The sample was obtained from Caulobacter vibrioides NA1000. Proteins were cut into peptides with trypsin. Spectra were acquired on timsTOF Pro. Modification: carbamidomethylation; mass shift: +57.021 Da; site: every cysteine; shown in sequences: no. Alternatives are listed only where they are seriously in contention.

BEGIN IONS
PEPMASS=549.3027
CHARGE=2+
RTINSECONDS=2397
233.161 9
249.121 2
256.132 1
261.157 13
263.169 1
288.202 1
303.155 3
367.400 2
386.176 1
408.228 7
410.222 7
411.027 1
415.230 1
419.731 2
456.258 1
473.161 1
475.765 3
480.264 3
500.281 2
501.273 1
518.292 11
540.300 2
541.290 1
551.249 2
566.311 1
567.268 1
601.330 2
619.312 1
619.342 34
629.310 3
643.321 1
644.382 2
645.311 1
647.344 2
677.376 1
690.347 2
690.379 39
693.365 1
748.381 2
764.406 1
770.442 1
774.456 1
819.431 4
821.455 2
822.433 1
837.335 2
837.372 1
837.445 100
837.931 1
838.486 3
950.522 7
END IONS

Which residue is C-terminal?
Arginine, symbol R.

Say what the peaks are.
233.161 a_2 | 261.157 b_2 | 288.202 y_2 | 408.228 b_3 | 410.222 y_7-H2O²⁺ | 475.765 y_8²⁺ | 500.281 y_4-H2O | 501.273 y_4-NH3 | 518.292 y_4 | 540.300 precursor-H2O²⁺ | 601.330 y_5-H2O | 619.342 y_5 | 690.379 y_6 | 819.431 y_7-H2O | 837.445 y_7 | 950.522 y_8

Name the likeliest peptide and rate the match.
FIFATTEIR
Conf.: very high, 99%

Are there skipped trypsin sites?
None were missed.

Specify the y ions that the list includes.
y2, y4, y5, y6, y7 and y8.

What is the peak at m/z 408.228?
What appears at m/z 408.228 is b_3, namely the first 3 residues (FIF), charge 1+.